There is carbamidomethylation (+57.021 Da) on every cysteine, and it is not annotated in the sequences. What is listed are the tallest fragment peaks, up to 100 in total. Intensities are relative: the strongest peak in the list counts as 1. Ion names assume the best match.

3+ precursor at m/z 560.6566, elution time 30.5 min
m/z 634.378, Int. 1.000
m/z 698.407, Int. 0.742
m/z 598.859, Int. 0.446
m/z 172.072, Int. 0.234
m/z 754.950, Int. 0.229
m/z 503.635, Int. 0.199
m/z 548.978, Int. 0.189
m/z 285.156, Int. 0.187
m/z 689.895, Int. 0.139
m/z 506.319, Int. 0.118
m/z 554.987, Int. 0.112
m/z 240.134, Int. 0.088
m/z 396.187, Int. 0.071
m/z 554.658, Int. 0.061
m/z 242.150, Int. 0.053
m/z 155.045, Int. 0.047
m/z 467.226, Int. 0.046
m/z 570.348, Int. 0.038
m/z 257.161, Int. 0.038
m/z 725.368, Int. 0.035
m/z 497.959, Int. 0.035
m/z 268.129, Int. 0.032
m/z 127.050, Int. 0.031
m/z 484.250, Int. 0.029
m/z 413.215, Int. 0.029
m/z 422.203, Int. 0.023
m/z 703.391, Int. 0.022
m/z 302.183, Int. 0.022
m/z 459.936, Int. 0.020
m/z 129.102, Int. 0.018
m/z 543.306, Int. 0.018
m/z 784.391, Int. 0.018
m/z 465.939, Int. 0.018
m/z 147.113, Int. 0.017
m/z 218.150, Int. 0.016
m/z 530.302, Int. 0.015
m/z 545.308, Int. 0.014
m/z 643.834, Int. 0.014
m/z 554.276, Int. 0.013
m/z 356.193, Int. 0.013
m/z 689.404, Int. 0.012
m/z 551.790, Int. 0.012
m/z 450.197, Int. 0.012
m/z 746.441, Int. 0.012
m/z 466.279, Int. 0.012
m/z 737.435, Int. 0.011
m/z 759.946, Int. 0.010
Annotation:
- 147.113: y1
- 218.150: y2
- 506.319: y9^2
- 570.348: y10^2
- 598.859: y11^2
- 634.378: y12^2
- 698.407: y13^2
- 465.939: y13^3
- 754.950: y14^2
- 503.635: y14^3
- 172.072: b2
- 285.156: b3
- 413.215: b4
- 484.250: b5
- 129.102: y1-H2O
- 689.404: y13-H2O^2
- 689.895: y13-NH3^2
- 746.441: y14-NH3^2
- 155.045: b2-NH3
- 268.129: b3-NH3
- 396.187: b4-NH3
- 467.226: b5-NH3
- 257.161: a3
- 554.658: precursor-H2O^3
- 554.987: precursor-NH3^3
- 242.150: internal-LQ
- 356.193: internal-NLQ
Peptide candidates:
1. GNLQAGQPRTVNLLAK (secure)
Calculated monoisotopic mass: 1678.9479 Da; Error: +0.1 ppm; Intensity explained: 87%; Order taken from the database: G1-N2, P8-L14

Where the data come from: Experimental condition: run type: standard. Fragmentation method: HCD. Material: synthetic peptides.